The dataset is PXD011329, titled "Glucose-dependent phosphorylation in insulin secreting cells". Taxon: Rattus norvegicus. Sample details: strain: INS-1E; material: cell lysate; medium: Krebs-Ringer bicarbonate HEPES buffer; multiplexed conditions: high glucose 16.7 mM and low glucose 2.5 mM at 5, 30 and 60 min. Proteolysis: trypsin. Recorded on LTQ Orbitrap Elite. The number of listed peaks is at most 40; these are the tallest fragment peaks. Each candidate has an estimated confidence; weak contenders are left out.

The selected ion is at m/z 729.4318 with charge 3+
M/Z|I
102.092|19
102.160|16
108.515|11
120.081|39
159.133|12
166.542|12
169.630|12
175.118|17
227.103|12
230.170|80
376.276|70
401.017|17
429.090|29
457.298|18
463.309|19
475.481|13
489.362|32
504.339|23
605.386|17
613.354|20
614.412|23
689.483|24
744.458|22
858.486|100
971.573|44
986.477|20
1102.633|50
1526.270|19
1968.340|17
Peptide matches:
  (tmt)-VQSSLNLIPDNSSLLK(tmt), 99%
Modifications: a TMT 6/10/11-plex tag on the N-terminus and a TMT 6/10/11-plex tag on K16 | Formula: C91[13C]8H170N22[15N]2O30 | Calculated monoisotopic mass: 2185.2724 Da | Precursor mass error: +0.5 ppm | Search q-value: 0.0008 | From protein: NFATC2-interacting protein (Nfatc2ip, Q6AYG7) | Protein's organism: Rattus norvegicus | Neutral mass: 2185.274 Da | Order not fixed by the main ion series: V1-Q2, S3-L5, P9-S12, S13-L14
Labelled peaks:
* 230.170 = whole tag
* 376.276 = y1
* 457.298 = b2
* 489.362 = y2
* 613.354 = b4-H2O
* 689.483 = y4
* 744.458 = b5
* 858.486 = b6
* 971.573 = b7
* 1102.633 = y8